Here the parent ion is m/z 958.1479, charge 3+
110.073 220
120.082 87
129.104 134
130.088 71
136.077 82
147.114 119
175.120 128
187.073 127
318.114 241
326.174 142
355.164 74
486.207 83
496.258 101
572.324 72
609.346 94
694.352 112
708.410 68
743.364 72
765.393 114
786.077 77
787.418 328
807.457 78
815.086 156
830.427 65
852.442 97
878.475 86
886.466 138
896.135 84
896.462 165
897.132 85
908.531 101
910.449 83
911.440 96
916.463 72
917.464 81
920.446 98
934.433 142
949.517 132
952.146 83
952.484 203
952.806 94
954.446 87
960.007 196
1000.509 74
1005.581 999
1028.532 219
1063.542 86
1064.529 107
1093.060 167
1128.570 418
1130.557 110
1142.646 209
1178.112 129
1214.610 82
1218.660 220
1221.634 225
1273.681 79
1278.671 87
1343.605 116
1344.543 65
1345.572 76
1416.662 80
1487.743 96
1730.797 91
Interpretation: GEMLSVAEHFLEQQMHPTVVISAYR (confident, 99%)
Modified residues: none
Formula: C127H198N34O38S2
Calculated mass: 2871.4048 Da
Precursor mass error: +5.9 ppm
Matched intensity: 59%
Source protein: T-complex protein 1 subunit gamma (CCT3, P49368)
Taxon: Homo sapiens
Stretches of unproven order: G1-E2, T18-V19, S22-Y24
What each peak is:
ion	m/z
imm. H	110.073
imm. F	120.082
imm. Y	136.077
y1+	175.120
b2+	187.073
b3+	318.114
y4+	496.258
y5+	609.346
y6+	708.410
y13++	765.393
y22+++	852.442
y15++	886.466
y23+++	896.135
y23+++ M+1	896.462
y8+	908.531
b16++	934.433
p-H2O+++	952.146
p-NH3+++	952.484
b9+	954.446
y16++	960.007
y9+	1005.581
y17++	1028.532
y18++	1093.060
y19++	1128.570
y10+	1142.646
y20++	1178.112
b11+	1214.610
y21++	1221.634
y11+	1273.681
b15+	1730.797

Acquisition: Sampled organism(s): Homo sapiens. Fragmentation = HCD.